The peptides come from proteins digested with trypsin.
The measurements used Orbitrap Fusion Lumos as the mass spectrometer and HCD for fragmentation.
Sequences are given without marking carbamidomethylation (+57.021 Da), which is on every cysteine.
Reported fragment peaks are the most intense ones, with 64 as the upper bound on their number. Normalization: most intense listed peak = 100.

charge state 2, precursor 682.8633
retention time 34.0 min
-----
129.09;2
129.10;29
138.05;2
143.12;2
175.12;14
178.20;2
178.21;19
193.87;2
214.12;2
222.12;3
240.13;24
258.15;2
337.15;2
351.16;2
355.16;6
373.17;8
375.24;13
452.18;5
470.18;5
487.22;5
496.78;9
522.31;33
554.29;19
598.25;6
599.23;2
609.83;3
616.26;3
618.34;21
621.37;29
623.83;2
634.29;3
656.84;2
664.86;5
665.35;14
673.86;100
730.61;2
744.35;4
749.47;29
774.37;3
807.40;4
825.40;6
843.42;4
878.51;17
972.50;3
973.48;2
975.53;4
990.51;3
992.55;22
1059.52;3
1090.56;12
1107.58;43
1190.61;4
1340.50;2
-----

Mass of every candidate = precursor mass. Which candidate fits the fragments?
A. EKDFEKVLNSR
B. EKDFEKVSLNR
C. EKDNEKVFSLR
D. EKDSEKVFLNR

C, i.e. EKDNEKVFSLR. Tally of matched b and y ions: 9 for A, 9 for B, 18 for C and 9 for D.

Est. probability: 0.99
Fragment matches:
mz,ion
175.12,y1
240.13,b2-H2O
258.15,b2
355.16,b3-H2O
373.17,b3
375.24,y3
487.22,b4
496.78,y8++
522.31,y4
554.29,y9++
598.25,b5-H2O
599.23,b5-NH3
609.83,y10-NH3++
616.26,b5
618.34,y10++
621.37,y5
673.86,precursor-H2O++
744.35,b6
749.47,y6
843.42,b7
878.51,y7
975.53,y8-NH3
992.55,y8
1059.52,b9-H2O
1090.56,y9-NH3
1107.58,y9
1190.61,b10